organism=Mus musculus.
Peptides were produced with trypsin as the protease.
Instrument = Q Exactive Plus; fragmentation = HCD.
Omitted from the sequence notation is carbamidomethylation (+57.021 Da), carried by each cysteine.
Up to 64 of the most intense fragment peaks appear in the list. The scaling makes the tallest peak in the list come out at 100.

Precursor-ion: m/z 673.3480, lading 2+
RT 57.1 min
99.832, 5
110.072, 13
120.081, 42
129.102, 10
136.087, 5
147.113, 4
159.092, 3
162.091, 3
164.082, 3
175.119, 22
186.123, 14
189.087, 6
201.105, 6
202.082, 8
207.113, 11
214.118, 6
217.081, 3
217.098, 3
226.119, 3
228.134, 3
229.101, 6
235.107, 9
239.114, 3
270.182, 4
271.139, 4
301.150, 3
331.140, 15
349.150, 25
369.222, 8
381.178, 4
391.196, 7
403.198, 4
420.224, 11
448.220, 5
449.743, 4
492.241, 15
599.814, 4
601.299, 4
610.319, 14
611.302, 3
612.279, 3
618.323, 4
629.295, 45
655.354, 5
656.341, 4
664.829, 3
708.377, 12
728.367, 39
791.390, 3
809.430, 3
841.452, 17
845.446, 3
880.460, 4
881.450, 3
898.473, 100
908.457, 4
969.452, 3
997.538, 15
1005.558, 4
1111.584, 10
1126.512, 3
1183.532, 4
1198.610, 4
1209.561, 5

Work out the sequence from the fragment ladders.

The neutral mass of the precursor (m/z 673.3480, 2+) is 1344.681 Da.

y series, reading in from the C-terminus, initial value water plus a proton (19.018):
y1 175.119: +156.101 = R
y3 391.196: +216.077 = a gap consistent with D + T, or E + S
y4 492.241: +101.045 = T
y5 629.295: +137.054 = H
y6 728.367: +99.072 = V
y7 841.452: +113.085 = L/I
y8 898.473: +57.021 = G
y9 997.538: +99.065 = V
y10 1111.584: +114.046 = N
y11 1198.610: +87.026 = S
From the final y ion to the full peptide (MH+): 147.08 = F

b ions: N-terminus first, starting mass one proton (1.007):
b2 235.107: +234.100 = a gap consistent with A + Y, or F + S, or H + P
b3 349.150: +114.043 = N
b4 448.220: +99.070 = V
b6 618.323: +170.103 = a gap consistent with A + V, or G + L/I

What the steps support is FSNVGLVHT[gap 216.077]R; they leave the rest open. L stands for leucine or isoleucine, which have the same mass.

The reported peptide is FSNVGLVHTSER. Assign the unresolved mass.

216.077 = SE (calculated 216.075)
Whole peptide: calculated 1344.679 Da, measured 1344.681.

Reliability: very strong
Peak labels:
898.473 y8+
629.295 y5+
120.081 imm F
728.367 y6+
349.150 b3+
175.119 y1+
841.452 y7+
492.241 y4+
997.538 y9+
331.140 b3-H2O+
186.123 NV-CO internal
110.072 imm H
420.224 a4+
207.113 a2+
1111.584 y10+
235.107 b2+
202.082 SN internal
391.196 y3+
214.118 NV internal
189.087 TS internal
448.220 b4+
449.743 y8++
880.460 y8-H2O+
271.139 NVG internal
599.814 y11++
618.323 b6+
601.299 b6-NH3+
270.182 VGL internal
1198.610 y11+
612.279 y5-NH3+
239.114 HT internal
881.450 y8-NH3+
217.081 SE internal
301.150 SNV internal
664.829 parent-NH3++
217.098 b2-H2O+